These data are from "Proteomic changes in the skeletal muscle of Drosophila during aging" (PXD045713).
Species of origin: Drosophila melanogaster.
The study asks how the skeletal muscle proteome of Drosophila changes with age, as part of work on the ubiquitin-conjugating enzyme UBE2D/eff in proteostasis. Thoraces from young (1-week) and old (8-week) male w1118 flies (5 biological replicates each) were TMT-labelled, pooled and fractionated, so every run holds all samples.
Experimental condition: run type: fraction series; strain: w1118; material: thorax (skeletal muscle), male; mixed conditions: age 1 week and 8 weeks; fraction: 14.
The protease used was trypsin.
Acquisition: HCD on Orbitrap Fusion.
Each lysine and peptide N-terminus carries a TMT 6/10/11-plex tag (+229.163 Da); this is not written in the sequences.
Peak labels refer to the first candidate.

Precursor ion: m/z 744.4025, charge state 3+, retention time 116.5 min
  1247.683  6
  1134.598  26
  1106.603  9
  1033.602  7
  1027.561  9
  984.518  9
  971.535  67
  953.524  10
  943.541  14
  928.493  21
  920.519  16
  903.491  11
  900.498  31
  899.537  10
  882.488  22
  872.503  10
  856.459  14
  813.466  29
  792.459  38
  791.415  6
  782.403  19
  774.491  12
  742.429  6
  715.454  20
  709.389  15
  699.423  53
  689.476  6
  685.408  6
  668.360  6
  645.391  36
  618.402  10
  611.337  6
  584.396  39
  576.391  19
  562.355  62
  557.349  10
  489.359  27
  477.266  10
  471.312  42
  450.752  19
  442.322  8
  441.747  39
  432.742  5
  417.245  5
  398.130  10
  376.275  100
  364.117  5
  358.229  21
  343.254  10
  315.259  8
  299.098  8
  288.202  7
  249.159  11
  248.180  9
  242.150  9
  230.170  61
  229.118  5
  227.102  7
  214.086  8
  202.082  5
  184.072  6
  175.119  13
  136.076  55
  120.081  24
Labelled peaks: imm F at 120.081, imm Y at 136.076, int. NS-H2O at 184.072, int. NS at 202.082, int. LD at 229.118, intact tag at 230.170, int. LQ at 242.150, b2 at 358.229, y1 at 376.275, b3 at 471.312, y2 at 562.355, b4 at 584.396, y3-CH4SO at 645.391, b5 at 699.423, y3 at 709.389, y4-CH4SO at 792.459, b6 at 813.466, y4 at 856.459, a7 at 872.503, b7-H2O at 882.488, b7 at 900.498, y5-CH4SO at 920.519, a8 at 943.541, b8-H2O at 953.524, b8 at 971.535, y5 at 984.518, y6-CH4SO at 1033.602, a9 at 1106.603, b9 at 1134.598, b10 at 1247.683
Ranked matches:
* GALLDNSAYLQFM(+15.99)WK (near certain)
Elemental formula: C98[13C]8H161N21[15N]2O27S
Monoisotopic mass: 2230.1862 Da
Precursor error: -0.2 ppm
Matched intensity: 69%
Cleavages seen: 13 of 14
Protein: Spectrin alpha chain (alpha-Spec, P13395)
Position in protein: 1918-1932
Observed mass: 2230.186 Da
Stretches of unproven order: G1-A2